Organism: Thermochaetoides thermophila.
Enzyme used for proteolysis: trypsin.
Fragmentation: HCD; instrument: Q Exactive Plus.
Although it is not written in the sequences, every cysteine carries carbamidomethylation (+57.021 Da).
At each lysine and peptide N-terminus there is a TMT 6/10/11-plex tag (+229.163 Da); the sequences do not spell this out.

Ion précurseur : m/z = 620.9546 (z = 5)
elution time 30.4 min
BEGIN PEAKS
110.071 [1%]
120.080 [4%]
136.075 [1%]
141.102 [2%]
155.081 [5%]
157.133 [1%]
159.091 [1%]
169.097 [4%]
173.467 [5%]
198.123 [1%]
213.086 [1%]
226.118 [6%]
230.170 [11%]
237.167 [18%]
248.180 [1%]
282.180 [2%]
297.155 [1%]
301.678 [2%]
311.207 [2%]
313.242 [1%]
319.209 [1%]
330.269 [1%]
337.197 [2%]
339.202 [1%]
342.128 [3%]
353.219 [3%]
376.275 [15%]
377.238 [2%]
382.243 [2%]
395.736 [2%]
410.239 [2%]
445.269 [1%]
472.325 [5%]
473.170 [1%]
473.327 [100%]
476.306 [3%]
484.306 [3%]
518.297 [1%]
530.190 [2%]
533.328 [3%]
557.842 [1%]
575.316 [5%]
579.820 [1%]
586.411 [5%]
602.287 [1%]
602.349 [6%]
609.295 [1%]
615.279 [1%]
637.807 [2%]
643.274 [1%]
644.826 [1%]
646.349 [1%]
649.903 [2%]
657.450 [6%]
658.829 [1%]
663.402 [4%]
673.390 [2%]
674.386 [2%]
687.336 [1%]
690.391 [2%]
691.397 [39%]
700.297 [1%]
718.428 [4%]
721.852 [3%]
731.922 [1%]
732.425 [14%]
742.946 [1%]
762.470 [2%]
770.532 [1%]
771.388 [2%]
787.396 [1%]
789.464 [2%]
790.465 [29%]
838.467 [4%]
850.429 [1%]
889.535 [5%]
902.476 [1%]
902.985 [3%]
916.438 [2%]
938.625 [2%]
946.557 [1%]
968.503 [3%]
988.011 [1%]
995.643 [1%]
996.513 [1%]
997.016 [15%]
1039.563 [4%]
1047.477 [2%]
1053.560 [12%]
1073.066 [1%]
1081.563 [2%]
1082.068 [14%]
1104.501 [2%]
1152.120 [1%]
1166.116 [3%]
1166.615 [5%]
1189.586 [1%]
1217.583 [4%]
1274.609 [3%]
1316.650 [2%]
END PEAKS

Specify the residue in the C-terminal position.
Lysine, i.e. K.

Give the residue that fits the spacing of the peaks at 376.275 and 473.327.
Gap 97.052: proline (P), residue mass 97.053.

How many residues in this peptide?
The peptide is 24 residues long.

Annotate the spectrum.
376.275: y1 +K
473.327: y2 +P
237.167: y2²⁺
586.411: y3 +I
657.450: y4 +A
770.532: y5 +L
938.625: y7 +PA
995.643: y8 +G
377.238: b1 +F
476.306: b2 +V
533.328: b3 +G
691.397: b5 +SA
790.465: b6 +V
889.535: b7 +V
946.557: b8 +G
732.425: b10²⁺ +CK
838.467: b12²⁺ +PD
902.985: b13²⁺ +E
968.503: b14²⁺ +M
997.016: b15²⁺ +G
1053.560: b16²⁺ +I
1082.068: b17²⁺ +G
1166.116: b19²⁺ +PA
602.349: b4-H2O
673.390: b5-H2O
988.011: b15-H2O²⁺
1073.066: b17-H2O²⁺
663.402: a5
762.470: a6
141.102: int PA-CO
155.081: int GP
169.097: int PA
213.086: int PD
226.118: int GPA
282.180: int PAL
339.202: int IGPA
342.128: int PDE
353.219: int PALA
473.170: int PDEM
518.297: int CK
530.190: int PDEMG
575.316: int GCK
643.274: int PDEMGI
674.386: int VGCK
120.080: imm. F
230.170: tag ion
1166.615: b19²⁺+i

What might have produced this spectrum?
FVGSAVVGCKPDEMGIGPALAIPK, 0.99

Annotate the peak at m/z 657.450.
m/z 657.450 is assigned as y4, that is, the last 4 residues (AIPK), charge 1+.

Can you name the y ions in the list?
y1, y2, y3, y4, y5, y7 and y8.

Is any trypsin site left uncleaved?
Zero missed sites.